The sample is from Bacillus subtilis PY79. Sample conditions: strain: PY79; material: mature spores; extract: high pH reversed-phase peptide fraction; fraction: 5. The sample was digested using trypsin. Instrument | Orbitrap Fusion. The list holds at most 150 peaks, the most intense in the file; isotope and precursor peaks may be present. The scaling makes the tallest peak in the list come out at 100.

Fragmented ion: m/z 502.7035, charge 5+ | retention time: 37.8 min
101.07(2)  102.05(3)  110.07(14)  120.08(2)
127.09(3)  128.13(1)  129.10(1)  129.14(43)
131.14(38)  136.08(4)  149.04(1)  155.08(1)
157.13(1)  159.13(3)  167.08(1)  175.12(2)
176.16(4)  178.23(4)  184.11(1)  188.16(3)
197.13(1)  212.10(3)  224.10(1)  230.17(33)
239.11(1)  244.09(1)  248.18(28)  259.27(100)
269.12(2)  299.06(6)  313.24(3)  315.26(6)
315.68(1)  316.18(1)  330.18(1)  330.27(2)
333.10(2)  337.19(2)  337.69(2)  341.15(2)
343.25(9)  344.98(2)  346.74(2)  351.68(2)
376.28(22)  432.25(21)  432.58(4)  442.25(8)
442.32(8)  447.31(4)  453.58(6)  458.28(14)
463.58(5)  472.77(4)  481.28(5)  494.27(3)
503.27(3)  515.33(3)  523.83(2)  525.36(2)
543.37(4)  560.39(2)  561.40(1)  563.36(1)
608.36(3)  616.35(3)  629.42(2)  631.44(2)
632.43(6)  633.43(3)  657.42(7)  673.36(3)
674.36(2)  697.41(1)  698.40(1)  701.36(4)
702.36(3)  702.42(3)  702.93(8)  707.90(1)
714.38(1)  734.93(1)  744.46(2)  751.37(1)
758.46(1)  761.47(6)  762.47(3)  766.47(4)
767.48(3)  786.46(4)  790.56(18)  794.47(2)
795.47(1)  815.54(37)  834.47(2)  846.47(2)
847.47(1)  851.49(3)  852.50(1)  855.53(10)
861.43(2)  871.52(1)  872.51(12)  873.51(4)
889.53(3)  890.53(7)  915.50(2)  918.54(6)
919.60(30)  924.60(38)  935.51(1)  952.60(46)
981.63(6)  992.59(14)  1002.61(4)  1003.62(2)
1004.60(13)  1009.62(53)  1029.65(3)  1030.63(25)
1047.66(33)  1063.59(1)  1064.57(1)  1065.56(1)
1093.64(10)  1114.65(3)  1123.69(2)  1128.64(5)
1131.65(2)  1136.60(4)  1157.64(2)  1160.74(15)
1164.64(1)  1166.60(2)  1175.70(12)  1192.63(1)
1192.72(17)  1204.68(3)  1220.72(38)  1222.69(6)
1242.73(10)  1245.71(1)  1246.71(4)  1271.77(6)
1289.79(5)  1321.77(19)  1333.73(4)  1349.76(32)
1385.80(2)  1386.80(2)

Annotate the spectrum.
y1+ +K[+229.1629] 376.28, y3+ +GK[+229.1629] 790.56, y4+ +E 919.60, y5+ +Q 1047.66, y6+ +L 1160.74, y7+ +E 1289.79, y8++ +N 702.42, b1+ +[+229.1629]-L 343.25, b2+ +D 458.28, b3+ +K[+229.1629] 815.54, b4+ +H 952.60, b5+ +G 1009.62, b7+ +PN 1220.72, b8+ +E 1349.76, y5-H2O+ 1029.65, y5-NH3+ 1030.63, y5-H2O++ 515.33, y7-H2O+ 1271.77, y8-NH3+ 1386.80, b5-NH3+ 992.59, a1+ 315.26, a4+ 924.60, a5+ 981.63, a7+ 1192.72, a8+ 1321.77, internal-GP-CO 127.09, internal-GP 155.08, internal-PN-CO 184.11, internal-PN 212.10, internal-NE 244.09, internal-GPN 269.12, internal-PNE 341.15, imm(Q) 101.07, imm(E) 102.05, imm(H) 110.07, whole tag 230.17, reporter 128.13, reporter 129.14, reporter 131.14

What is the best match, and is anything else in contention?
[+229.1629]-LDK[+229.1629]HGPNELQEGK[+229.1629]K[+229.1629]
Conf.: very high, 99%

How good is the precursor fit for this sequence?
Theory gives m/z 502.7040; the error is then -1.0 ppm.